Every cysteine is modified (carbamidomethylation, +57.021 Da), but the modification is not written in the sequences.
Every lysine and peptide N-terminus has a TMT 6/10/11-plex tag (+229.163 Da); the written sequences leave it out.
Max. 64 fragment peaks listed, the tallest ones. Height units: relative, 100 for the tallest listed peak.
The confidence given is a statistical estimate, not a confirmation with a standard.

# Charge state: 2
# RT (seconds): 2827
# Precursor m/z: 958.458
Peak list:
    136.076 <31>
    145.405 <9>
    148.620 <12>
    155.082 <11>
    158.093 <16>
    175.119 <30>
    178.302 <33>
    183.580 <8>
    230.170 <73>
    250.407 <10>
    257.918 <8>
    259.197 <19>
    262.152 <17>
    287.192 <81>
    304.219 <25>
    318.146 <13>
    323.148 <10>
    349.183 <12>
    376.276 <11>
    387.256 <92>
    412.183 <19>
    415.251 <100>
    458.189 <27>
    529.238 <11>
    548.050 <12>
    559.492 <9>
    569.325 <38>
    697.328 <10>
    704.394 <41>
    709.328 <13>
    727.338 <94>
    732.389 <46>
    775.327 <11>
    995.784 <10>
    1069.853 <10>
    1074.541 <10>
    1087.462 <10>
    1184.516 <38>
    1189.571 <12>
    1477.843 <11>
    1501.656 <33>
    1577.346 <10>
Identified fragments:
136.076,imm. Y
155.082,int PG
158.093,y1-17
175.119,y1
230.170,tag ion
259.197,a1
262.152,y2
287.192,b1
318.146,int PGY
349.183,y3
387.256,a2
415.251,b2
458.189,int PSSAD
569.325,b4
704.394,a5
709.328,y6-18
727.338,y6
732.389,b5
1074.541,b9
1087.462,y10
1184.516,y11
1189.571,b10
1501.656,y14
Peptide call: GQPGYPSSADYSQSSR, 0.99
Theoretical neutral mass: 1914.8911 Da
Bonds covered: 10 of 15
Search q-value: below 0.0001
Protein: Protein bassoon (Bsn, O88737)
Precursor neutral mass: 1914.901 Da
Order not fixed by the main ion series: P3-G4, S7-A9, Y11-Q13

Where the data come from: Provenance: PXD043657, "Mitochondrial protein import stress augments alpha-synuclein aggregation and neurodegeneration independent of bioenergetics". Sampled organism(s): Mus musculus. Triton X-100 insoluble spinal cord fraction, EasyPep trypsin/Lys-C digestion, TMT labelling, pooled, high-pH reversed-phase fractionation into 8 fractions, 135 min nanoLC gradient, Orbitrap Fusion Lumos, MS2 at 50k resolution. Conditions of this sample: material: spinal cord, Triton X-100 insoluble fraction; extract: 0.5% Triton X-100 insoluble fraction. Digestion was done with trypsin. Tandem mass spectra were obtained on Orbitrap Fusion Lumos.